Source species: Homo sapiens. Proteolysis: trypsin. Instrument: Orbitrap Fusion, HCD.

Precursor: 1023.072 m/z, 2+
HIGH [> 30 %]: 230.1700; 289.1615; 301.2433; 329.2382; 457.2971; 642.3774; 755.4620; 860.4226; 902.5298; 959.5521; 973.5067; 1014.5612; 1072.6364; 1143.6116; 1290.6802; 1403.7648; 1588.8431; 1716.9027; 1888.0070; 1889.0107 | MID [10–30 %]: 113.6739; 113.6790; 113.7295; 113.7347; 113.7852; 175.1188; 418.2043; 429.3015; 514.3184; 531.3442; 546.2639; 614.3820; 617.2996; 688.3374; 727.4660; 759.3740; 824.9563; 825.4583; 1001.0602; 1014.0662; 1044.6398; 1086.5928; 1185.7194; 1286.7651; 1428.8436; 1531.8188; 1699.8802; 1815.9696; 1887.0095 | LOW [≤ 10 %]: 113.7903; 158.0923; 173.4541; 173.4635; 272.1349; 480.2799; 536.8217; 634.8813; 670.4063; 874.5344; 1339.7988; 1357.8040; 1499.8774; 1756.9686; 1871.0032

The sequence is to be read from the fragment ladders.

A neutral mass of 2044.129 Da follows from the precursor at m/z 1023.072 with charge 2+.

y series from the C-terminal end, starting value H2O + H+ (19.018):
y1 175.1188: +156.1010 = R
y? 289.1615: +114.0427 = perhaps N, or G + G
y? 418.2043: +129.0428 = E
y? 546.2639: +128.0596 = Q
y? 617.2996: +71.0357 = A
y? 688.3374: +71.0378 = A
y? 759.3740: +71.0366 = A
y? 860.4226: +101.0486 = T
y? 973.5067: +113.0841 = L/I
y? 1086.5928: +113.0861 = L/I
y? 1143.6116: +57.0188 = G
y? 1290.6802: +147.0686 = F
y? 1403.7648: +113.0846 = L/I
y? 1531.8188: +128.0540 = Q
y? 1588.8431: +57.0243 = G
y? 1716.9027: +128.0596 = Q
Step from the final y ion to the whole peptide (MH+): 328.23 = V with the terminal +229.16

b series from the N-terminal end, starting value H+ (1.007):
b1 329.2382: +328.2309 = V with the terminal +229.16
b2 457.2971: +128.0589 = Q
b3 514.3184: +57.0213 = G
b4 642.3774: +128.0590 = Q
b5 755.4620: +113.0846 = L/I
b6 902.5298: +147.0678 = F
b7 959.5521: +57.0223 = G
b8 1072.6364: +113.0843 = L/I
b9 1185.7194: +113.0830 = L/I
b10 1286.7651: +101.0457 = T
b11 1357.8040: +71.0389 = A
b12 1428.8436: +71.0396 = A
b13 1499.8774: +71.0338 = A
b15 1756.9686: +257.0912 = maybe C(+57.02) + P, or E + Q; order not shown
Delta (MH+ - H2O - last b): 270.16 = maybe N + R; order not shown

Sequence with mass gaps: [+229.1629]-VQGQLFGLLTAAAQE{114.0427}R. Read L as L or I.

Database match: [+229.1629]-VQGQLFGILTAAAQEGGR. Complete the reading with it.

Gap 114.0427 -> GG (114.043)
Total: 2044.127 Da calculated, 2044.129 Da from the precursor.

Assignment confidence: 99%
Annotated peaks:
* 158.0923 = y1-NH3
* 175.1188 = y1
* 230.1700 = whole tag
* 272.1349 = y3-NH3
* 289.1615 = y3
* 301.2433 = a1
* 329.2382 = b1
* 418.2043 = y4
* 429.3015 = a2
* 457.2971 = b2
* 514.3184 = b3
* 546.2639 = y5
* 614.3820 = a4
* 617.2996 = y6
* 642.3774 = b4
* 688.3374 = y7
* 727.4660 = a5
* 755.4620 = b5
* 759.3740 = y8
* 860.4226 = y9
* 874.5344 = a6
* 902.5298 = b6
* 959.5521 = b7
* 973.5067 = y10
* 1014.0662 = prec-H2O^2
* 1014.5612 = prec-NH3^2
* 1044.6398 = a8
* 1072.6364 = b8
* 1086.5928 = y11
* 1143.6116 = y12
* 1185.7194 = b9
* 1286.7651 = b10
* 1290.6802 = y13
* 1339.7988 = b11-H2O
* 1357.8040 = b11
* 1403.7648 = y14
* 1428.8436 = b12
* 1499.8774 = b13
* 1531.8188 = y15
* 1588.8431 = y16
* 1699.8802 = y17-NH3
* 1716.9027 = y17
* 1756.9686 = b15